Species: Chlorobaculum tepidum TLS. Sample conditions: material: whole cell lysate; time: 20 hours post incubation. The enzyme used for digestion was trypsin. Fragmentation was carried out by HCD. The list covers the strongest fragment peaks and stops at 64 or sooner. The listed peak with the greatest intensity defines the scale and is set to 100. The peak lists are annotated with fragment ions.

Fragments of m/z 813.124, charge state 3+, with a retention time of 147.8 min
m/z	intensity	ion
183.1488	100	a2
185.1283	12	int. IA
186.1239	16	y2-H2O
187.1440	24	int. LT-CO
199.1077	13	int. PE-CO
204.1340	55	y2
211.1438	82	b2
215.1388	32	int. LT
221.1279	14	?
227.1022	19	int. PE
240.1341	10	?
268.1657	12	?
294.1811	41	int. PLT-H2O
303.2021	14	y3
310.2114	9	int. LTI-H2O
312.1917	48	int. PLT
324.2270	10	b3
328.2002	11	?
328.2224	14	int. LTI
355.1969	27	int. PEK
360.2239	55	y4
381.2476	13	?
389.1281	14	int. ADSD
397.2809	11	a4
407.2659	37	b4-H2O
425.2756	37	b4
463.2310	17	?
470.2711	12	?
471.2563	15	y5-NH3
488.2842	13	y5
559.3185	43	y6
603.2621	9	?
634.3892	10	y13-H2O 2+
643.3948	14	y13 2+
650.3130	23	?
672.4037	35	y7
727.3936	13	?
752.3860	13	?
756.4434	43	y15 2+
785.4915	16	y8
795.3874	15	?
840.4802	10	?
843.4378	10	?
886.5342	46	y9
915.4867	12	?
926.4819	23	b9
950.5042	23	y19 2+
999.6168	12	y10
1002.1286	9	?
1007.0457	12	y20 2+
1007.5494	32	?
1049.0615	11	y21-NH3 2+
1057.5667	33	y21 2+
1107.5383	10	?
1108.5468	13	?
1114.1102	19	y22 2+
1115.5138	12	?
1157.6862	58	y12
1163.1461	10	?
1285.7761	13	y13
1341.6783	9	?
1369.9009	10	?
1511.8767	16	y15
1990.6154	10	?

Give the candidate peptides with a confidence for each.
IPLTIADSDPEKGTITIIAQGVGK
Certainty: 99%
Runners-up: n/a

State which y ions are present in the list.
y2, y3, y4, y5, y6, y7, y8, y9, y10, y12, y13, y15, y19, y20, y21 and y22.

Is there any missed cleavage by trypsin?
The number of missed sites is 1: after K12.

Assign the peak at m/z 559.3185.
The peak at m/z 559.3185 comes from y6, that is, the last 6 residues (AQGVGK), charge 1+.